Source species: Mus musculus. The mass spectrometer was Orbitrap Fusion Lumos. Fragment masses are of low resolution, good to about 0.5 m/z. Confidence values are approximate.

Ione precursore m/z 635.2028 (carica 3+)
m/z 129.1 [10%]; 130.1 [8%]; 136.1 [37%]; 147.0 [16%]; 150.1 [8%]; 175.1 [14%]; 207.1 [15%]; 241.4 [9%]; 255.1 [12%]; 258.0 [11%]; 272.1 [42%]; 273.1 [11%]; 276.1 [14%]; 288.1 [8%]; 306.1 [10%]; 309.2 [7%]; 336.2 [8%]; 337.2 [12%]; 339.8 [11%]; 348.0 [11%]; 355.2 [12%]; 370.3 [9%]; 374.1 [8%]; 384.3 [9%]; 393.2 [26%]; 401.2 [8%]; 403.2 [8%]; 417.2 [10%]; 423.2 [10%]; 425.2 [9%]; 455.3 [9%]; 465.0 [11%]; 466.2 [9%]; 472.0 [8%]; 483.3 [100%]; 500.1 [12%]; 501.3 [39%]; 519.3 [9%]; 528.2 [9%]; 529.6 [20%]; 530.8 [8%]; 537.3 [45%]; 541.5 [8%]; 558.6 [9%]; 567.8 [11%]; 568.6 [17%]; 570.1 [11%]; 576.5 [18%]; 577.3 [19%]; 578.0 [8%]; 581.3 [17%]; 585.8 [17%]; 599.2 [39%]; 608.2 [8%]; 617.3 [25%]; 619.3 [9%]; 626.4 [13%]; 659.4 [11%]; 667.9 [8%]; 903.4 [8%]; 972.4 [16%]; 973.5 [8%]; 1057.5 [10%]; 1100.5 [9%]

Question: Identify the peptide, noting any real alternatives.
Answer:
- HS(+79.97)S(+79.97)PHQS(+79.97)EDEEEPR | secure

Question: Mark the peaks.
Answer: [(175.1, "y1"), (272.1, "y2"), (401.2, "y3"), (903.4, "y7"), (599.2, "y9++"), (472.0, "b3"), (501.3, "b7++"), (577.3, "b13+++"), (255.1, "y2-NH3"), (972.4, "y8-H3PO4"), (1100.5, "y9-H3PO4"), (619.3, "y10-H3PO4++"), (667.9, "y11-H3PO4++"), (207.1, "b2-H3PO4"), (288.1, "b2-NH3"), (374.1, "b3-H3PO4"), (608.2, "b5-H3PO4"), (659.4, "y5 or y10-H2O++"), (973.5, "y8-H3PO4 iso1")]